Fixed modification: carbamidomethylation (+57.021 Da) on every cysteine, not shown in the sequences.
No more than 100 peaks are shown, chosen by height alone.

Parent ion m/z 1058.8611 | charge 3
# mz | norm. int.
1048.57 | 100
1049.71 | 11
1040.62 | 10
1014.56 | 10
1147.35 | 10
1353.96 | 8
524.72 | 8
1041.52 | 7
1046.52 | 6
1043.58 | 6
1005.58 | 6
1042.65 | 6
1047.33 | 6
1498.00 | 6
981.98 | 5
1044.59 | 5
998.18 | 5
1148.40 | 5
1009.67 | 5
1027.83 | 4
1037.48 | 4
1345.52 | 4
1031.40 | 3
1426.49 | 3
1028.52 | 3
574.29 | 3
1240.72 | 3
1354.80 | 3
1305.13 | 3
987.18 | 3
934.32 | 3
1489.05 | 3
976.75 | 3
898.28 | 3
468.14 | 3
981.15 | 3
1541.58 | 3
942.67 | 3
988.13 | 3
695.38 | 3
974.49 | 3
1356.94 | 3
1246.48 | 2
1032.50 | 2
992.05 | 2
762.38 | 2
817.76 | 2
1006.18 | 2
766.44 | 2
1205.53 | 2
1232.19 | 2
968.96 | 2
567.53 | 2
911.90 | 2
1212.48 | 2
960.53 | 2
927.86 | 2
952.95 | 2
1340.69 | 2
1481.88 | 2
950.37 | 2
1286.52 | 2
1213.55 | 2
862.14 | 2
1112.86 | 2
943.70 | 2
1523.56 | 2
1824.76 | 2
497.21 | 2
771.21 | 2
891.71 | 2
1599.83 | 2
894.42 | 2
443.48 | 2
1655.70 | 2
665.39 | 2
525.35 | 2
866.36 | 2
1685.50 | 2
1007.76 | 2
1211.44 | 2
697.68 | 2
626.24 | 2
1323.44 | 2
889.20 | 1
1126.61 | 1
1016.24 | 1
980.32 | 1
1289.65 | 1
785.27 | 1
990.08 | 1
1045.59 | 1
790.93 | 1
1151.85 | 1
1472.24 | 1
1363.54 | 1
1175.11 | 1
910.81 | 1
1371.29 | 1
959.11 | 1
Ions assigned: 468.14 is y3 | 524.72 is y9^2 | 695.38 is y5 | 766.44 is y6 | 898.28 is b9 | 934.32 is y8-NH3 | 981.98 is y17^2 | 1014.56 is b19^2 | 1031.40 is y9-NH3 | 1032.50 is y9-NH3+i | 1048.57 is y9 | 1049.71 is y9+i | 1147.35 is y10 | 1148.40 is y10+i | 1212.48 is b12 | 1213.55 is b12+i | 1240.72 is b24^2 | 1246.48 is y11 | 1353.96 is b26^2 | 1426.49 is b14 | 1541.58 is b15
Best candidate: IESSSSHVAEGQTLDLNCVVPGQAQVTWR[Label:13C(6)] 0.99
Modifications: a heavy SILAC label on R29
Calculated mass: 3173.5507 Da
Precursor error: +3.4 ppm
Explained intensity: 48%
Backbone bonds with an ion: 10 of 28
Organism: Mus musculus

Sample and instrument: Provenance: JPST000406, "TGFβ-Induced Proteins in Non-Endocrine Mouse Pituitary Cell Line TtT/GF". Sample: Mus musculus. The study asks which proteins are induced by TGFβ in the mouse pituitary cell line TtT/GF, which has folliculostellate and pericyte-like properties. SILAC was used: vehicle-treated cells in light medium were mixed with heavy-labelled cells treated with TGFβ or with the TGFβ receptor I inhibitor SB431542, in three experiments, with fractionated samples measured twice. The sample: strain: TtT/GF; material: cultured cells; silac mix: vehicle (light) and SB431542 TGFβ receptor I inhibitor (heavy); fraction: fraction 4. Digestion: trypsin. Mass spectrometer: LTQ Orbitrap. Low-resolution MS/MS; allow 0.5 m/z on fragment masses.